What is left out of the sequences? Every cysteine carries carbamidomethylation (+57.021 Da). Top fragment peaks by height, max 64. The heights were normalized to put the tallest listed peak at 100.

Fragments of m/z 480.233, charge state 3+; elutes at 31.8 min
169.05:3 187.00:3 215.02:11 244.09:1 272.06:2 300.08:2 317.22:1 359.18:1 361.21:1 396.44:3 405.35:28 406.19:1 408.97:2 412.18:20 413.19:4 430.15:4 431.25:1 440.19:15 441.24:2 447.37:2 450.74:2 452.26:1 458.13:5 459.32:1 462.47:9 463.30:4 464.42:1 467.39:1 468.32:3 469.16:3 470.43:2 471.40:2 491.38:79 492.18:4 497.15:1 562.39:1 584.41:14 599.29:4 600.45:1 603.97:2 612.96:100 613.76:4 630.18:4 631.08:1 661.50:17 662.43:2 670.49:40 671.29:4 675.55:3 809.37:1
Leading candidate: VDGWGDPIHTWR (prob. 99%)
Monoisotopic mass: 1437.6789 Da | Matched intensity: 85% | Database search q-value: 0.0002 | Observed mass: 1437.677 Da
Assigned peaks:
169.05 3 none
187.00 3 a2
215.02 11 b2
244.09 1 none
272.06 2 b3
300.08 2 y4^2
317.22 1 none
359.18 1 none
361.21 1 none
396.44 3 none
405.35 28 y6^2
406.19 1 none
408.97 2 none
412.18 20 b8-H2O^2 or b8-NH3^2
413.19 4 none
430.15 4 a4
431.25 1 none
440.19 15 b4-H2O
441.24 2 b4-H2O iso1
447.37 2 none
450.74 2 none
452.26 1 none
458.13 5 b4
459.32 1 b4 iso1
462.47 9 y7^2
463.30 4 none
464.42 1 none
467.39 1 none
468.32 3 none
469.16 3 none
470.43 2 none
471.40 2 none
491.38 79 y8^2
492.18 4 none
497.15 1 none
562.39 1 none
584.41 14 y9^2
599.29 4 y4
600.45 1 y4 iso1
603.97 2 none
612.96 100 y10^2
613.76 4 none
630.18 4 b6
631.08 1 b6 iso1
661.50 17 y11-H2O^2
662.43 2 none
670.49 40 y11^2
671.29 4 none
675.55 3 none
809.37 1 y6

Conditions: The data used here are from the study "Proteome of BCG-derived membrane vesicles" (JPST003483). The sample under study is from Mycobacterium tuberculosis variant bovis BCG. Sample details: strain: BCG; material: membrane vesicles; extract: SDS-PAGE in-gel tryptic digest. The digest was prepared with trypsin. MS used: LTQ Orbitrap Velos Pro. Fragment masses are of low resolution, good to about 0.5 m/z.